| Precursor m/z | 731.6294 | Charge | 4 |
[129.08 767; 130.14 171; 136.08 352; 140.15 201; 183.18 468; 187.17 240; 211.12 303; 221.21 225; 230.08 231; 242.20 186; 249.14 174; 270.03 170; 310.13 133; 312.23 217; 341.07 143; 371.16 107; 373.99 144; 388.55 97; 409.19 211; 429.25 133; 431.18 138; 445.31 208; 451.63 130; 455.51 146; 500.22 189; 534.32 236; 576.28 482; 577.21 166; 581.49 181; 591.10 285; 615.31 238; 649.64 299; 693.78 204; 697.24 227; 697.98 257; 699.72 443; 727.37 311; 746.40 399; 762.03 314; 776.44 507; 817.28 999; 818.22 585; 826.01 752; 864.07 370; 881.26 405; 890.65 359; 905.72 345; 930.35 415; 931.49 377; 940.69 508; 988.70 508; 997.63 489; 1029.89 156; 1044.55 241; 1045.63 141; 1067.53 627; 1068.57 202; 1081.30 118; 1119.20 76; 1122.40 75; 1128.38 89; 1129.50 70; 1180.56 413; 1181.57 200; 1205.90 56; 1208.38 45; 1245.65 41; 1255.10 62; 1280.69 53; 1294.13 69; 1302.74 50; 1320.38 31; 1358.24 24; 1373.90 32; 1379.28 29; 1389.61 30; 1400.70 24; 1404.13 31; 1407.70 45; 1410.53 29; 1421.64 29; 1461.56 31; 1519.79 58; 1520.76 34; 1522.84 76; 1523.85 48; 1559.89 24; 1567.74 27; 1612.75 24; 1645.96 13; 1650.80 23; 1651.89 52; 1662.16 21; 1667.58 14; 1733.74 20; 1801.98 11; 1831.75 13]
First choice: LKEEDMALNTQQDNILYQTVMGLKK (0.99)
Mods: none
Monoisotopic mass: 2922.4831 Da
Precursor error: +1.9 ppm
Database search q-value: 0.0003
From protein: Serine/threonine-protein kinase RIO1 (Riok1, Q922Q2)
Position in protein: 449-473
Taxon: Mus musculus
Ion assignments: 817.28 b7; 129.08 y1-H2O; 826.01 y14++; 1067.53 y9; 818.22 b7 M+1; 940.69 y16++; 776.44 y7; 997.63 y17++; 576.28 y5; 930.35 b8; 1180.56 y10; 746.40 b6; 136.08 imm Y; 762.03 y13++; 727.37 precursor-H2O++++; 591.10 y10++; 1044.55 b9; 615.31 b5; 534.32 y9++; 409.19 b7++; 445.31 y4; 1068.57 y9 M+1; 1181.57 y10 M+1; 500.22 b4; 242.20 b2; 577.21 y5 M+1; 373.99 b6++; 1045.63 b9 M+1; 371.16 b3; 1128.38 b10-NH3; 1522.84 y13; 1129.50 b10-NH3 M+1; 1523.85 y13 M+1; 1407.70 y12; 1245.65 a11; 1612.75 b14-H2O; 1650.80 y14

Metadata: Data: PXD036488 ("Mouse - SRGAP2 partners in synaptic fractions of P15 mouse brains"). The sample was obtained from Mus musculus. The study identifies proteins that form complexes with SRGAP2 in developing synapses. The protease used was trypsin. Tandem mass spectra were obtained on Orbitrap Fusion by means of HCD fragmentation. Fragment masses are of low resolution, good to about 0.5 m/z.